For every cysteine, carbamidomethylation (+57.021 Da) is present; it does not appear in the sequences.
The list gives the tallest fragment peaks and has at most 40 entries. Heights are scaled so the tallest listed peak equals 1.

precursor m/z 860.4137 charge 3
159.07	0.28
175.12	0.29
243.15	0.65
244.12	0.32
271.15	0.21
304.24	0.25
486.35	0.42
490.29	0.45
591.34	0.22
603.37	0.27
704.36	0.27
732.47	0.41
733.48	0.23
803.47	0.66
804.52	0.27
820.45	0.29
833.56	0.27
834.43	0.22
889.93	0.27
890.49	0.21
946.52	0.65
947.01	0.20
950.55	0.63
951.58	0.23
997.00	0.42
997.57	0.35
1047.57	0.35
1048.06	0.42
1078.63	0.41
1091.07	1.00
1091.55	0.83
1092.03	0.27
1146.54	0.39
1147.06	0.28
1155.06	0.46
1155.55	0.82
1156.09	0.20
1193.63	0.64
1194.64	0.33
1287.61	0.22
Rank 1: GGGVQSTTLTFDTVDQFAELSLDR and a sodium ion in place of a proton (+21.982 Da), position not fixed by the fragments
Estimated confidence: high, 90%
Fragment assignments:
159.07	0.28 none
175.12	0.29 y1
243.15	0.65 none
244.12	0.32 none
271.15	0.21 b4
304.24	0.25 none
486.35	0.42 b6
490.29	0.45 y4
591.34	0.22 none
603.37	0.27 y5
704.36	0.27 none
732.47	0.41 y6
733.48	0.23 y6 isotope
803.47	0.66 y7
804.52	0.27 y7 isotope
820.45	0.29 none
833.56	0.27 none
834.43	0.22 none
889.93	0.27 y15^2+
890.49	0.21 none
946.52	0.65 y16^2+
947.01	0.20 none
950.55	0.63 y8
951.58	0.23 y8 isotope
997.00	0.42 y17^2+
997.57	0.35 none
1047.57	0.35 y18^2+
1048.06	0.42 none
1078.63	0.41 y9
1091.07	1.00 y19^2+
1091.55	0.83 none
1092.03	0.27 none
1146.54	0.39 none
1147.06	0.28 none
1155.06	0.46 y20^2+
1155.55	0.82 none
1156.09	0.20 none
1193.63	0.64 y10
1194.64	0.33 y10 isotope
1287.61	0.22 b13

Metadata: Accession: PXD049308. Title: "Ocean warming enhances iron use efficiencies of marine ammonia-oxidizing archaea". The analysed material came from Nitrosopumilus maritimus SCM1. Recorded for this sample: strain: SCM1; material: whole cells; medium: trace metal clean medium with 1 mM ammonia. The proteins had been digested by trypsin. Instrument of acquisition: Orbitrap Fusion. Fragment masses are of low resolution, good to about 0.5 m/z.